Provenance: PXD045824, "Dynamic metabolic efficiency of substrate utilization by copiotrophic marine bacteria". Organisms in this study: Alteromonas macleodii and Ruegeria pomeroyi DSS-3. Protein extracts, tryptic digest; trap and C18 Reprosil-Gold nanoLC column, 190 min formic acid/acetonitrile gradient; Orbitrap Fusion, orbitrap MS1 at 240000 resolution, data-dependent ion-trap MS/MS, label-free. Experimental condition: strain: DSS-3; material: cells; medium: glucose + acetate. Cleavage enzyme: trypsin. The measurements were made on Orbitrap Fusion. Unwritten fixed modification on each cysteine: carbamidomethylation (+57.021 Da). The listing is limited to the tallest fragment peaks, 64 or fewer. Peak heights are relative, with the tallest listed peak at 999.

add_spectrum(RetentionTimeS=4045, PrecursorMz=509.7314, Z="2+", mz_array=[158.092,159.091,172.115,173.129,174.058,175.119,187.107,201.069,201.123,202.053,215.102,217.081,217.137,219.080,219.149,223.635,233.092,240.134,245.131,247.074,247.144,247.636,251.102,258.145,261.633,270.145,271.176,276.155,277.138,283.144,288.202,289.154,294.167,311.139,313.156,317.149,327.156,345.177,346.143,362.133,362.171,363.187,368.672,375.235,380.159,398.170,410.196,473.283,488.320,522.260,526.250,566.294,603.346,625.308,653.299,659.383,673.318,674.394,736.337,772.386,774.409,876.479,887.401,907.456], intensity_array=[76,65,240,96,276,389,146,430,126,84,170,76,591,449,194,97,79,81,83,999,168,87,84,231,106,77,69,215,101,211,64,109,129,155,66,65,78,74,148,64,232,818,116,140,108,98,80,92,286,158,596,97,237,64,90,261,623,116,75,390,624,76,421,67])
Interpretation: MDVFYSEK - 0.99
Mods: none | Calculated monoisotopic mass: 1017.4477 Da | Intensity explained: 39% | Bonds covered: 5 of 7 | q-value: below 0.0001 | From protein: Arginine--tRNA ligase (argS, Q5LQI6) | Species: Ruegeria pomeroyi | Observed mass: 1017.448 Da | Residues whose order the peaks leave open: M1-D2, E7-K8
Fragment annotation:
219.080 → a2
247.074 → b2
258.145 → y2-H2O
276.155 → y2
345.177 → y3-H2O
346.143 → b3
362.171 → internal-DVF
363.187 → y3
380.159 → internal-FYS-H2O
398.170 → internal-FYS
526.250 → y4
673.318 → y5
772.386 → y6